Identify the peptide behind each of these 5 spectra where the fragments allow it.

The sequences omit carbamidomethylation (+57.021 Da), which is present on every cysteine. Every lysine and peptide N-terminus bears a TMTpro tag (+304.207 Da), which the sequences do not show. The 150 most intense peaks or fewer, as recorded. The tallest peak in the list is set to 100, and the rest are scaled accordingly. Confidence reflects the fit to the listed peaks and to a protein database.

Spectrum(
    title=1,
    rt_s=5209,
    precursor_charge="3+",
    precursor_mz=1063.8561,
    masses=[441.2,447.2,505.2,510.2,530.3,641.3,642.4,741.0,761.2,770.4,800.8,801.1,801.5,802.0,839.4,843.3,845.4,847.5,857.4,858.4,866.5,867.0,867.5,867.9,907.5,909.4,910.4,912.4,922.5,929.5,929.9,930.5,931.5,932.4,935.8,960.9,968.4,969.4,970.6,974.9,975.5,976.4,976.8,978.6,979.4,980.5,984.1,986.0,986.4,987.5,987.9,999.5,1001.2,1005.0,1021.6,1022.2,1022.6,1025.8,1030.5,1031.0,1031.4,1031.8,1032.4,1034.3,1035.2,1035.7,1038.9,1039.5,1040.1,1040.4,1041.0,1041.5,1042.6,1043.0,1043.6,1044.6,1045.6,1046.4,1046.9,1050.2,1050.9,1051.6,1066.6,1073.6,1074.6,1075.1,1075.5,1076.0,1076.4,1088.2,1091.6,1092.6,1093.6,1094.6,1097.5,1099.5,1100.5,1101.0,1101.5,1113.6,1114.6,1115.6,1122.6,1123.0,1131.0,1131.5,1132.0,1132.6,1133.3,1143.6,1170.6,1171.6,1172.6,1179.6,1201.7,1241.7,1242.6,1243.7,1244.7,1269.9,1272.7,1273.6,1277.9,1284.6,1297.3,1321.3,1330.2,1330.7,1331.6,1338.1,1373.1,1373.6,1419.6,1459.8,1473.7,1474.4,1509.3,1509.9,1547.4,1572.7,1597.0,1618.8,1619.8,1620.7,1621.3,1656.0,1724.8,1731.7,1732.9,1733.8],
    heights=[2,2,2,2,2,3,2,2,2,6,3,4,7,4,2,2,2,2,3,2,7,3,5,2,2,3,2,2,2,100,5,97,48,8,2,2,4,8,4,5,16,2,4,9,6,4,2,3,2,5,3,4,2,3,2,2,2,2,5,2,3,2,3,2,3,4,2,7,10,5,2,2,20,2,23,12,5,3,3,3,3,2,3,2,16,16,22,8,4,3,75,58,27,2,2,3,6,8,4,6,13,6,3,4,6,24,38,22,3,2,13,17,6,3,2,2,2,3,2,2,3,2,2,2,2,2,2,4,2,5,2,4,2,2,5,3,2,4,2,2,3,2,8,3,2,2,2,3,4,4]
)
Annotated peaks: 929.5 is y9 | 1042.6 is y10 | 1113.6 is y11 | 907.5 is b6 | 978.6 is b7 | 1091.6 is b8 | 1074.6 is b18(2+) | 1131.5 is b19(2+) | 1170.6 is b9-H2O or b20-H2O(2+) | 979.4 is b7 iso1 | 1092.6 is b8 iso1
What it could be:
1. AEAESDALPDDTVIESEALPSDIAAEAR	60%

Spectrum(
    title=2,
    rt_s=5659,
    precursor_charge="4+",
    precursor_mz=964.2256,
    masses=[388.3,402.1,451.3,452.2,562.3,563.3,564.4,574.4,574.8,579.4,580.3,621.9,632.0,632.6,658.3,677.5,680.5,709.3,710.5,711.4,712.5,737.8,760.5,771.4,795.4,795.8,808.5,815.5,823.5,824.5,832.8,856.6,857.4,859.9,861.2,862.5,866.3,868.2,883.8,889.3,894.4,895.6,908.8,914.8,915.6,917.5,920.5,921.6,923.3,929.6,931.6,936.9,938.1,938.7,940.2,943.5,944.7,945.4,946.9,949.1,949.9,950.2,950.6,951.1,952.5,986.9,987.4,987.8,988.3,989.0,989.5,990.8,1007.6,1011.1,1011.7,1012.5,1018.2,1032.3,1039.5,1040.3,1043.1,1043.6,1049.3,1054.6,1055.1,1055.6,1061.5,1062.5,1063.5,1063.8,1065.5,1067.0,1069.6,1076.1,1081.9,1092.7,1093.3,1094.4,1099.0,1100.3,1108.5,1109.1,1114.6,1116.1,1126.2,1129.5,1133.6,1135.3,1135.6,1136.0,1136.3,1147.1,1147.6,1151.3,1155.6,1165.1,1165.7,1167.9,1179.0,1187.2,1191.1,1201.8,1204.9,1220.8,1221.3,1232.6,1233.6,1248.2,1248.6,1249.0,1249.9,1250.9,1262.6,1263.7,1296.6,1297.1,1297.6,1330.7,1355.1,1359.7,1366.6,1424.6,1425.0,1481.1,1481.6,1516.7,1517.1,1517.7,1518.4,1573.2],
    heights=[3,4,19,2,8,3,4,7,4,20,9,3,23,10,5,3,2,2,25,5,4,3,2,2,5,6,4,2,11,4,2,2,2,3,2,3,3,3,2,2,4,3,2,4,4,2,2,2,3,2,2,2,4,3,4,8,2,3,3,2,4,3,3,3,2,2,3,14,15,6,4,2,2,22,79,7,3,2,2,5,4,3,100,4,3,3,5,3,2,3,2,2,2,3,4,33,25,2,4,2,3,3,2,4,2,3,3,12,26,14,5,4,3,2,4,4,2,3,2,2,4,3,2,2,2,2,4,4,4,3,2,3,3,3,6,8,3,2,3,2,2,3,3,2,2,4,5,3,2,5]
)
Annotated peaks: 451.3 is y1 | 579.4 is y2 | 710.5 is y3 | 823.5 is y4 | 894.4 is y5 | 1007.6 is y6 | 1297.1 is y20(2+) | 574.4 is b2 | 931.6 is b5 | 1147.6 is b7 | 1262.6 is b8 | 632.0 is b8(2+) | 1359.7 is b9 | 987.8 is b23(3+) | 1011.1 is b24(3+) | 1049.3 is b25(3+) | 1092.7 is b26(3+) | 1135.3 is b27(3+) | 562.3 is y2-NH3 | 452.2 is y1 iso1 | 563.3 is y2-NH3 iso1 | 580.3 is y2 iso1 | 711.4 is y3 iso1 | 824.5 is y4 iso1 | 895.6 is y5 iso1
What it could be:
1. IRLDETDDPDDYGDRESGCSFVLALMQK	90%

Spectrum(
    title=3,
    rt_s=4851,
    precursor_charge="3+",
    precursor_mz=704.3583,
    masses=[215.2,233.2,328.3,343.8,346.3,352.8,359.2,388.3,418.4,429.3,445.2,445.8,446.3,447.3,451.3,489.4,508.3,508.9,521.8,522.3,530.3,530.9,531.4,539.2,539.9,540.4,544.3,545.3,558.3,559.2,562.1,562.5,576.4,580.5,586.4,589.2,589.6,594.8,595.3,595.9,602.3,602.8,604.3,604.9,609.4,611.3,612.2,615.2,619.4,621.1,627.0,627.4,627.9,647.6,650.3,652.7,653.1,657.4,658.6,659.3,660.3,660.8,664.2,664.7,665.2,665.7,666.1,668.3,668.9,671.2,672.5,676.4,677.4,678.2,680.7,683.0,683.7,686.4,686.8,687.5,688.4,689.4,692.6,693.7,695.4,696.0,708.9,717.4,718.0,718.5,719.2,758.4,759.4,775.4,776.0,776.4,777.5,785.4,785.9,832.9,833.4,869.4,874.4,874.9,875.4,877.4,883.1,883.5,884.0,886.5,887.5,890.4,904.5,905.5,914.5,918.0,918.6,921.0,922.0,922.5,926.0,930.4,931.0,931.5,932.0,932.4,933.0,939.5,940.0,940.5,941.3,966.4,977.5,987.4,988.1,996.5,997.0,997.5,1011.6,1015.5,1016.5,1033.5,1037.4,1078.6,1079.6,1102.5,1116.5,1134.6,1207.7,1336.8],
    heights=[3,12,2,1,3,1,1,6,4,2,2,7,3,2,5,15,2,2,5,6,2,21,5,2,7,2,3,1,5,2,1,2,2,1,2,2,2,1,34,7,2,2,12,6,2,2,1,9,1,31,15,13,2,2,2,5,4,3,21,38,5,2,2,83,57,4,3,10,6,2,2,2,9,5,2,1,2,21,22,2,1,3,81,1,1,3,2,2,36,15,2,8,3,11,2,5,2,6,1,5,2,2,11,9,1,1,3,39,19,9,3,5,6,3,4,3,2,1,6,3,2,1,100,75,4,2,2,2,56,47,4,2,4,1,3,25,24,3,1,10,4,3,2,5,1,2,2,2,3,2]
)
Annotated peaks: 233.2 is y2 | 346.3 is y3 | 677.4 is y6 | 904.5 is y8 | 1033.5 is y9 | 418.4 is b1 | 489.4 is b2 | 576.4 is b3 | 890.4 is b6 | 977.5 is b7 | 1078.6 is b8 | 1207.7 is b9 | 604.3 is b9(2+) | 668.3 is b10(2+) | 718.0 is b11(2+) | 883.5 is b14(2+) | 940.0 is b15(2+) | 996.5 is b16(2+) | 328.3 is y3-H2O | 544.3 is y5-H2O | 886.5 is y8-H2O | 1015.5 is y9-H2O | 558.3 is b3-H2O | 686.4 is b4-H2O | 530.9 is b8-H2O(2+) | 595.3 is b9-H2O(2+) | 874.4 is b14-H2O(2+) | 931.0 is b15-H2O(2+) | 659.3 is b10-H2O(2+) or y6-H2O | 758.4 is b5-NH3 or y7-H2O | 775.4 is b5 or b12(2+) | 545.3 is y5-H2O iso1 | 559.2 is b3-H2O iso1 | 887.5 is y8-H2O iso1 | 905.5 is y8 iso1 | 1016.5 is y9-H2O iso1 | 1079.6 is b8 iso1
What it could be:
1. LASQADSTEQVDDTILT	90%

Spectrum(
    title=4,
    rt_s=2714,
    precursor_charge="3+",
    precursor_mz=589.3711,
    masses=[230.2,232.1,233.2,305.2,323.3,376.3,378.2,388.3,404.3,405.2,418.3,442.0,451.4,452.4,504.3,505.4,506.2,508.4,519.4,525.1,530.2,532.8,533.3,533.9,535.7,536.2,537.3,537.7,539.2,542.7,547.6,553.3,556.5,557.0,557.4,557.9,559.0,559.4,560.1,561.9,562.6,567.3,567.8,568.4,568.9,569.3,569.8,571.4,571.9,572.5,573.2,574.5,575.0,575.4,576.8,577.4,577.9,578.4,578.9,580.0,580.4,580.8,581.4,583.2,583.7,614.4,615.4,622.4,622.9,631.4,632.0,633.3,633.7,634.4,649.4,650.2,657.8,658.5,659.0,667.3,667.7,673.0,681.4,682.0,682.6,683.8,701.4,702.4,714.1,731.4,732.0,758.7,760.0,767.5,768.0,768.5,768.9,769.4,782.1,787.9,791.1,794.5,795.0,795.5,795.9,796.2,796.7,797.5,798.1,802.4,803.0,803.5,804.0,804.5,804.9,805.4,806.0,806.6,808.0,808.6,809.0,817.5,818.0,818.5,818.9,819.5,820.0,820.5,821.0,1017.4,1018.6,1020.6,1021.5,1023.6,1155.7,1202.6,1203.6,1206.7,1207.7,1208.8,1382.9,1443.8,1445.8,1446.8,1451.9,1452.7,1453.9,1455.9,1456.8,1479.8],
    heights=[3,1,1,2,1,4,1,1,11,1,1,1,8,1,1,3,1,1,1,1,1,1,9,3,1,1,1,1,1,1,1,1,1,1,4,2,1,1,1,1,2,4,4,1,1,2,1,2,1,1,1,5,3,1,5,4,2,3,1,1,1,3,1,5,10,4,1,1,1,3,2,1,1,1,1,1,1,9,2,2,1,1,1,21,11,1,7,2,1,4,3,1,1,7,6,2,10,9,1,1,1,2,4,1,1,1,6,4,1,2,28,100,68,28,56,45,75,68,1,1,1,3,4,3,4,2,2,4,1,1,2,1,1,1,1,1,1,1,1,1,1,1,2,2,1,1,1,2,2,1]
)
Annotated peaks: 451.4 is y1 | 614.4 is y2 | 701.4 is y3 | 567.3 is y4(2+) | 631.4 is y5(2+) | 682.0 is y6(2+) | 404.3 is b1 | 505.4 is b2 | 533.3 is b4(2+) | 576.8 is b5(2+) | 658.5 is b6(2+) | 376.3 is a1 | 583.7 is parent-H2O(3+) | 405.2 is b1 iso1 | 452.4 is y1 iso1 | 506.2 is b2 iso1 | 615.4 is y2 iso1 | 702.4 is y3 iso1
What it could be:
1. VTQKSYK	90%

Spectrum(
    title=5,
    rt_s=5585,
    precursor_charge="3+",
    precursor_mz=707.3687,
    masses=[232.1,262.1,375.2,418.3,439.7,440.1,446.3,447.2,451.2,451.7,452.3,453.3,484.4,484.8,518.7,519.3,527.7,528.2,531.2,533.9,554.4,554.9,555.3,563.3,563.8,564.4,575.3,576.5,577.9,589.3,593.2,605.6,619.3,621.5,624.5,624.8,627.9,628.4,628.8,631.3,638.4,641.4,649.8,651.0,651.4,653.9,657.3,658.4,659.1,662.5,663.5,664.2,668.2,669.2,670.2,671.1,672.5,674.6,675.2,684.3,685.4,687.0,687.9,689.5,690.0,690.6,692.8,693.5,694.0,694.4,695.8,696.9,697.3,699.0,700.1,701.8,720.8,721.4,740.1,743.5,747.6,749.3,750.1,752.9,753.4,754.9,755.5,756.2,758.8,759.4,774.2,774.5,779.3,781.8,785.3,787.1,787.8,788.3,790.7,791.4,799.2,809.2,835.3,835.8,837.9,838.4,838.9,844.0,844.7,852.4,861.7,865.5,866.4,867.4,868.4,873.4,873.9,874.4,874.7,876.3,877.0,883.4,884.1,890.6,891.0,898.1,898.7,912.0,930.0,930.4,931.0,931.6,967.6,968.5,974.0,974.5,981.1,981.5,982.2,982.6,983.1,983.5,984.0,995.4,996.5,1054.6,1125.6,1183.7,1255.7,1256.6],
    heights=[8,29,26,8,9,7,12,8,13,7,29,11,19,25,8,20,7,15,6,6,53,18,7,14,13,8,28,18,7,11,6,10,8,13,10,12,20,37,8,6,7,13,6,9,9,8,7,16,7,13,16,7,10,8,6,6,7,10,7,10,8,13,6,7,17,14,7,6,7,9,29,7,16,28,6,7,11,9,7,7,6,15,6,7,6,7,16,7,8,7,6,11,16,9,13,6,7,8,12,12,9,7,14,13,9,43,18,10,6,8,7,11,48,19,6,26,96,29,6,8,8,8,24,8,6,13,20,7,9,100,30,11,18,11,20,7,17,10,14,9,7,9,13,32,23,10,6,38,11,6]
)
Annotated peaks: 262.1 is y2 | 375.2 is y3 | 446.3 is y4 | 575.3 is y5 | 866.4 is y7 | 995.4 is y8 | 533.9 is y9(2+) | 452.3 is b1 | 967.6 is b6 | 1054.6 is b7 | 1125.6 is b8 | 563.3 is b8(2+) | 627.9 is b9(2+) | 837.9 is b12(2+) | 873.9 is b13(2+) | 930.4 is b14(2+) | 554.4 is b8-H2O(2+) | 453.3 is b1 iso1 | 867.4 is y7 iso1 | 968.5 is b6 iso1 | 996.5 is y8 iso1
What it could be:
1. FPLSFASAEYQEALSR	90%

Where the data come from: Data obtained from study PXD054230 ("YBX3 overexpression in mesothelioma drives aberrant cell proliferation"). Organism: Homo sapiens. Experimental condition: material: cultured cells; mixed conditions: mesothelioma patient-derived cell lines 7T, 8T, 13T and healthy primary control cells. Digestion was done with trypsin. Mass spectrometer: Orbitrap Fusion Lumos. Fragmentation method: CID. Fragment masses are of low resolution, good to about 0.5 m/z.